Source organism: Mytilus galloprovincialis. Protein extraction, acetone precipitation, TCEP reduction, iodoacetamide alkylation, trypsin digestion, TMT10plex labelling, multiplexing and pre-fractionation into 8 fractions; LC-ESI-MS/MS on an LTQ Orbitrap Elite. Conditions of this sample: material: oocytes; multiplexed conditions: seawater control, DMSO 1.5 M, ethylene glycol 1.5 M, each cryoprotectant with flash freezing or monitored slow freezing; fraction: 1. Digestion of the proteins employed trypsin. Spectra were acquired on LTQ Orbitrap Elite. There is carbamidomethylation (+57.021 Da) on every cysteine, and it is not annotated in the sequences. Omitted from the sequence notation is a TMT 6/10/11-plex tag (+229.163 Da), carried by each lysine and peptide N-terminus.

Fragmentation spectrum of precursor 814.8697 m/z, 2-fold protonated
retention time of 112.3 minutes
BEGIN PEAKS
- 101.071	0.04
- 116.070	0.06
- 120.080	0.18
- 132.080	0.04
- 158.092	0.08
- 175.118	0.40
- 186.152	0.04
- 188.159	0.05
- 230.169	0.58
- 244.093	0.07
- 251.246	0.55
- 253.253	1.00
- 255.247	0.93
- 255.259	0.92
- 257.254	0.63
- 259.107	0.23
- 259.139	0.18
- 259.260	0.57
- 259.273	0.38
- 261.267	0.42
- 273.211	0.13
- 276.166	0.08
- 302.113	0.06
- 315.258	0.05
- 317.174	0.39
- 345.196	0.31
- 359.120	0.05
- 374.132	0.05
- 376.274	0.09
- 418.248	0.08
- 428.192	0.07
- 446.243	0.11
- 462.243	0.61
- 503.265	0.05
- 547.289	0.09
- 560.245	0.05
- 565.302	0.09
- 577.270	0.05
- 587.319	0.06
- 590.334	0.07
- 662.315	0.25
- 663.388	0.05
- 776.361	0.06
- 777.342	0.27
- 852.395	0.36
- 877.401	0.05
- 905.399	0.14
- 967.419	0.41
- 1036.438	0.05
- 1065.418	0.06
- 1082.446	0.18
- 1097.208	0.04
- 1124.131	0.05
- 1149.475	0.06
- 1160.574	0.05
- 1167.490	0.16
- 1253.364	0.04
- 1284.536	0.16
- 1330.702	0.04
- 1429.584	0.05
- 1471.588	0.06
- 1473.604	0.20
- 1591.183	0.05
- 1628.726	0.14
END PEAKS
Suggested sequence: DTTNDEFDWTR [60%]; or DTTDNEFDWTR [40%]
The peaks leave doubt about the order of one residue pair.
Neutral mass: 1627.725 Da
Labelled peaks (top candidate): y1 175.118, y2 276.166, y3 462.243, y4 577.270, y8 1082.446, y10 1284.536, b1 345.196, b2 446.243, b3 547.289, b5 776.361, b6 905.399, b8 1167.490, y1-NH3 158.092, y2-NH3 259.139, y4-NH3 560.245, y8-NH3 1065.418, b8-H2O 1149.475, a2 418.248, a6 877.401, p 1628.726, int. NDE 359.120, immonium F 120.080, cleaved tag 230.169